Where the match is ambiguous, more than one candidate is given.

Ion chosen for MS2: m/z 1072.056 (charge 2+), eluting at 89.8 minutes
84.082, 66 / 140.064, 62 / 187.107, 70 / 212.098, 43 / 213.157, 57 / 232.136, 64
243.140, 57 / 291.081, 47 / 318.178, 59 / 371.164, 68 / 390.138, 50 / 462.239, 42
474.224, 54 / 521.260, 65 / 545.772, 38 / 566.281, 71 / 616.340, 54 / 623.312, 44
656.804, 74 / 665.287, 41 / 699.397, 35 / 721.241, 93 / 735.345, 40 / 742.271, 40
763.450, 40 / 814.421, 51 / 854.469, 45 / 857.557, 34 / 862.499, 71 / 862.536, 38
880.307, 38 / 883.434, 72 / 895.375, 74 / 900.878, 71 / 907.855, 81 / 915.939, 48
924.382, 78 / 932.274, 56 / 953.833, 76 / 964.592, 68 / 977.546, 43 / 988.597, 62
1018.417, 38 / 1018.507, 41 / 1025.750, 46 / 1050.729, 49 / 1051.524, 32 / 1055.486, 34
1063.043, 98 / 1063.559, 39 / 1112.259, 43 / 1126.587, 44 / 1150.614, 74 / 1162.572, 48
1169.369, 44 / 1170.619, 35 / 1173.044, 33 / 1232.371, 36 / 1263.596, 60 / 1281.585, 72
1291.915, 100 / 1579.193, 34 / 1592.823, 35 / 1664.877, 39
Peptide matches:
1) VITDHGEEITADVVLFATGR, probability 90%
Calculated mass: 2142.0957 Da | Backbone bonds with an ion: 8 of 19 | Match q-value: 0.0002 | Measured neutral mass: 2142.097 Da | Order not shown by the fragments: V1-I2, T3-H5, E7-A11, V14-L15, F16-T18, G19-R20
Identified fragments: y2 at 232.136, y7 at 763.450, y8 at 862.499, y9 at 977.546, b2 at 213.157, b5 at 566.281, b6 at 623.312, b12 at 1281.585, b15 at 1592.823, b12-18 at 1263.596, p-18^2 at 1063.043, p-17^2 at 1063.559

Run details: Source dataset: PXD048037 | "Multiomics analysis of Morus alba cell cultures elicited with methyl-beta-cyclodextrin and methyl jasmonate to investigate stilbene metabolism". Species sampled: Morus alba. The sample: material: suspension culture cells; extract: total protein, phenol extraction, tryptic digest. Digestion of the proteins employed trypsin. Instrument used: 6550 iFunnel Q-TOF LC/MS. Fragmentation used: CID.